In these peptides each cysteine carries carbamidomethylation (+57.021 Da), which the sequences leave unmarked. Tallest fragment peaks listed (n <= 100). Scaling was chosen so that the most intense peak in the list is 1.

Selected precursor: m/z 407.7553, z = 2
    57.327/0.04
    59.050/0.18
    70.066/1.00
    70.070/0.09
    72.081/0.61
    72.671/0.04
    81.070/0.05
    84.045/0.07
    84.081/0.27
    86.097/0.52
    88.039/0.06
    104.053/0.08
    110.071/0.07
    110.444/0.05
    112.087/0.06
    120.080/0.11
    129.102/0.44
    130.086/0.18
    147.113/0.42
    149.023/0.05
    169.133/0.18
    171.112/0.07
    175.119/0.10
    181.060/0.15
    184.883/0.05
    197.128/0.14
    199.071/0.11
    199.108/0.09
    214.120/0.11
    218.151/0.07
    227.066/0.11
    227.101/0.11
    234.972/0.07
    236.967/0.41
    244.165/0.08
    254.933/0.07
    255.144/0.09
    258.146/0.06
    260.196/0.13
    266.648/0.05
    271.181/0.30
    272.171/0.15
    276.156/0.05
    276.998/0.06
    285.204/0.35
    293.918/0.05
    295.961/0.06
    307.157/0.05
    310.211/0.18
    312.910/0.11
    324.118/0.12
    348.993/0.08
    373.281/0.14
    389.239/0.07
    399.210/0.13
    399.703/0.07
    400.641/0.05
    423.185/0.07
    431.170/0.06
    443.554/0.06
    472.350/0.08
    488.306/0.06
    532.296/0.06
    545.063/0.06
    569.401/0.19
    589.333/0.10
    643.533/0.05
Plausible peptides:
1. VNIVIEK [high, 95%]
Modified residues: none | Chemical formula: C37H67N9O11 | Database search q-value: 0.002 | Protein's organism: Bacillus atrophaeus | Residues whose order the peaks leave open: V1-N2
Ions assigned:
mz,ion
72.08,immonium V
86.10,immonium L/I
129.10,y1-18
147.11,y1
84.08,immonium K-17
130.09,y1-17
214.12,b2
389.24,y3
84.05,immonium E-18
488.31,y4
258.15,y2-18
276.16,y2

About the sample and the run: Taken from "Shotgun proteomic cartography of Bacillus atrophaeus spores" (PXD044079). Sample organism: Bacillus atrophaeus ATCC 9372. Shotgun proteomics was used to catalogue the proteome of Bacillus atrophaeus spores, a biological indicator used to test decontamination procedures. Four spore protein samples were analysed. Experimental condition: strain: ATCC 9372; material: spores; extract: SDS-PAGE single band, trypsin digest. Enzyme used for proteolysis: trypsin. The mass spectrometer used for acquisition was Q Exactive HF.